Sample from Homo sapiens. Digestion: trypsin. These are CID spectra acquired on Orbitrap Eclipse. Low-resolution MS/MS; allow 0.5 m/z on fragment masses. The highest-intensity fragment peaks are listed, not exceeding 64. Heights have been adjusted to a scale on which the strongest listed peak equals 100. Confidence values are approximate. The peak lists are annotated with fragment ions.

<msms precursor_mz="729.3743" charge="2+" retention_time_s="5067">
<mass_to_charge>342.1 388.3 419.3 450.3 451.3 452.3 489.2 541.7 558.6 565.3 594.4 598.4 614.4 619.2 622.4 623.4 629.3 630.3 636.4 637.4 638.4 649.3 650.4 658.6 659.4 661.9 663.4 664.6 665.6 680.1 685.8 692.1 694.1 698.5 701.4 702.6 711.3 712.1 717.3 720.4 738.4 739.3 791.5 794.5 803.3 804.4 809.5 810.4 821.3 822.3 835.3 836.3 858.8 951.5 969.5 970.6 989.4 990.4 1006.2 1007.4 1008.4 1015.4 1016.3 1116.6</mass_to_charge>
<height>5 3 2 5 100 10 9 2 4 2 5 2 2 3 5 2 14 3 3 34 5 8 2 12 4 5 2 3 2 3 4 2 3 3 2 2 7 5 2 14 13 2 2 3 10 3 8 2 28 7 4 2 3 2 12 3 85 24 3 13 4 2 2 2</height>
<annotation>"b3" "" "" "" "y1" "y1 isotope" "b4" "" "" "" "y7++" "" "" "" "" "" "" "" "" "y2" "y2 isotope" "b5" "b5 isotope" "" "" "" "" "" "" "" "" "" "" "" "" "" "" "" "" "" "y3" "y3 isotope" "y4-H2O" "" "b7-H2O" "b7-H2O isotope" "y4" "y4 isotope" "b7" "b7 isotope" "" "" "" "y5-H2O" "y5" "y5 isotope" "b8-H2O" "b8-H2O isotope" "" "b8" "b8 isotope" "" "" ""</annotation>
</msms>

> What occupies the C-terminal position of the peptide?
K = lysine.

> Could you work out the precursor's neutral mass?
That works out to 1456.734 Da: (m/z − 1.00728) × 2.

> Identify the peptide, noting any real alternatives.
(+42.01)-VEAFC(+57.02)ATWK(+304.21)
Conf.: secure, 99%